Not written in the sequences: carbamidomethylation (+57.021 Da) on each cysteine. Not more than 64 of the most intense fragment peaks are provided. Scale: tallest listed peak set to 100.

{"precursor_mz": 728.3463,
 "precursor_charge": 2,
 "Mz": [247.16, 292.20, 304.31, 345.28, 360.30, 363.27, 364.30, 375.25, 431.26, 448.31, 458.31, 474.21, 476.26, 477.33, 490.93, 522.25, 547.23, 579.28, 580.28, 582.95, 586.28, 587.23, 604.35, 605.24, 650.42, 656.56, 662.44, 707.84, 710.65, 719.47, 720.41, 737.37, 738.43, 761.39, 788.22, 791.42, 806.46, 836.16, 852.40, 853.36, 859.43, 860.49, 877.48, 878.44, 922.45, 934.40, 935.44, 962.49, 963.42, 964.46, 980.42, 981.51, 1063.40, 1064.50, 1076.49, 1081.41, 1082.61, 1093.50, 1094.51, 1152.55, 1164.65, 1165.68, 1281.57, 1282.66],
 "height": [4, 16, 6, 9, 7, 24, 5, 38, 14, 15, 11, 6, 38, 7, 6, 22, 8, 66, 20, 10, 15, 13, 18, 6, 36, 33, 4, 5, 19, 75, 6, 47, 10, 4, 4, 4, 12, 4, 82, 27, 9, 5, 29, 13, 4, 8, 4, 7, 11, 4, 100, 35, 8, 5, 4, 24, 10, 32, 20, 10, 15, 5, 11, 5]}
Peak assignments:
m/z 304.31: y2 +ER
m/z 375.25: y3 +A
m/z 522.25: y4 +F
m/z 579.28: y5 +G
m/z 650.42: y6 +A
m/z 737.37: y7 +S
m/z 852.40: y8 +D
m/z 980.42: y9 +Q
m/z 490.93: y9(2+)
m/z 1093.50: y10 +L
m/z 547.23: y10(2+)
m/z 1164.65: y11 +A
m/z 582.95: y11(2+)
m/z 656.56: y12(2+) +F
m/z 292.20: b3 +SGF
m/z 363.27: b4 +A
m/z 476.26: b5 +L
m/z 604.35: b6 +Q
m/z 806.46: b8 +DS
m/z 877.48: b9 +A
m/z 934.40: b10 +G
m/z 1081.41: b11 +F
m/z 1152.55: b12 +A
m/z 1281.57: b13 +E
m/z 962.49: y9-H2O
m/z 963.42: y9-NH3
m/z 1076.49: y10-NH3
m/z 345.28: b4-H2O
m/z 458.31: b5-H2O
m/z 586.28: b6-H2O
m/z 859.43: b9-H2O
m/z 1063.40: b11-H2O
m/z 448.31: a5
m/z 719.47: parent-H2O(2+)
m/z 364.30: b4+i
m/z 477.33: b5+i
m/z 580.28: y5+i
m/z 605.24: b6+i
m/z 738.43: y7+i
m/z 853.36: y8+i
m/z 878.44: b9+i
m/z 935.44: b10+i
m/z 964.46: y9-NH3+i
m/z 981.51: y9+i
m/z 1094.51: y10+i
m/z 1165.68: y11+i
m/z 1282.66: b13+i
Ranking:
1. SGFALQDSAGFAER - 99%
Precursor error: -0.7 ppm
Matched intensity: 89%
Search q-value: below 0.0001
Measured neutral mass: 1454.678 Da

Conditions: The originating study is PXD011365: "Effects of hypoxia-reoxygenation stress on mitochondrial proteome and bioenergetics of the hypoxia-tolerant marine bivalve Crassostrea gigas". Sampled organism(s): Magallana gigas. Conditions of this sample: material: gill mitochondria; extract: phosphoprotein-enriched mitochondrial proteins. The peptides come from proteins digested with trypsin. Expect fragment mass errors of up to 0.5 m/z.